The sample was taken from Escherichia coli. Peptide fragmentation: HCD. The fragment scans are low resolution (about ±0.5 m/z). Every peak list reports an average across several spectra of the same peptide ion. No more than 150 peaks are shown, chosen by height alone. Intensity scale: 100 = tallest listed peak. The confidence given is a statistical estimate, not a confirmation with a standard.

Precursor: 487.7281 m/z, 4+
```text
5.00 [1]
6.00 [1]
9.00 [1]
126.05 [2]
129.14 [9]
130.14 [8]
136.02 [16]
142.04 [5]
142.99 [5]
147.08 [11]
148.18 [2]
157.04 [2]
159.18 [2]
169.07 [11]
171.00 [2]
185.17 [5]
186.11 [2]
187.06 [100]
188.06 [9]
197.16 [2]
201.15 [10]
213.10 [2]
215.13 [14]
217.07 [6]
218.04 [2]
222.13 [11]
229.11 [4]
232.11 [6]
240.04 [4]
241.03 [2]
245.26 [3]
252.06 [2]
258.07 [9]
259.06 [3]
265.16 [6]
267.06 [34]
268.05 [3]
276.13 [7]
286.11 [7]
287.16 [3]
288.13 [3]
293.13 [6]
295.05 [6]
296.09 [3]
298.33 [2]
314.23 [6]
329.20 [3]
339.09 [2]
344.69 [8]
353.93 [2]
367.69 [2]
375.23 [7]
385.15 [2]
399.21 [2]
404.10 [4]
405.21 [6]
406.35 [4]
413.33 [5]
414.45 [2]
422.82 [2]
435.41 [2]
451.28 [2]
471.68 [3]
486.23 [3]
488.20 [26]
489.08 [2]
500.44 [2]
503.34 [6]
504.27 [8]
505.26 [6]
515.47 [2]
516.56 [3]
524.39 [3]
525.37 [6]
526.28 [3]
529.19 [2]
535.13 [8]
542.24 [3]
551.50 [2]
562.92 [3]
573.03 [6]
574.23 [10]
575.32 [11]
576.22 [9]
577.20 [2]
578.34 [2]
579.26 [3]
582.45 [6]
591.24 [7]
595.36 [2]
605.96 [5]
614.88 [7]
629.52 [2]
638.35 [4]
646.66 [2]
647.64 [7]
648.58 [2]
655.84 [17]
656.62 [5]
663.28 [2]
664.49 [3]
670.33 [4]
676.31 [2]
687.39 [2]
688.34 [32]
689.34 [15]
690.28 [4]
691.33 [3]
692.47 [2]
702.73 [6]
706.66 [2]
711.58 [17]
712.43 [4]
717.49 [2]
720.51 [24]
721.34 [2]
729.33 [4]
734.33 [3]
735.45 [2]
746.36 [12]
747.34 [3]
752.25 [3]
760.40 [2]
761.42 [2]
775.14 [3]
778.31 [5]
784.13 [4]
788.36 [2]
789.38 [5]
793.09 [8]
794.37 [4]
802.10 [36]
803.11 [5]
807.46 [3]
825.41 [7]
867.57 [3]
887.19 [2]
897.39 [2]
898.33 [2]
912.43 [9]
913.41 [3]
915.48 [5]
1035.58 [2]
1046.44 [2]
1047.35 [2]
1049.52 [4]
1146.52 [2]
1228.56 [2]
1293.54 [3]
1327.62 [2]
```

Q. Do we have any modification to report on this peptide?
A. The answer is no.

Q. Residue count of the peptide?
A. 16 amino acid residues.

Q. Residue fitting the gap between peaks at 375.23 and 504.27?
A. For a gap of 129.04, the match is glutamate (E), with residue mass 129.04.

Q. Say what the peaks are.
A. 147.08 y1, 276.13 y2, 375.23 y3, 504.27 y4, 591.24 y5, 688.34 y6, 825.41 y7, 912.43 y8, 1049.52 y9, 655.84 y11(2+), 720.51 y12(2+), 802.10 y13(2+), 215.13 b2, 638.35 b5, 129.14 y1-18, 258.07 y2-18, 574.23 y5-17, 711.58 y12-18(2+), 197.16 b2-18, 187.06 a2, 136.02 imm Y, 689.34 y6 M+1, 913.41 y8 M+1

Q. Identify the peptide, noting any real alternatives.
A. TLMYEFNHSHPSEVEK (confidence 0.99)

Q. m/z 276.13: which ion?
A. The ion y2 accounts for m/z 276.13: the last 2 residues (EK), charge 1+.

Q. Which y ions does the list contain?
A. y1, y2, y3, y4, y5, y6, y7, y8, y9, y11, y12 and y13.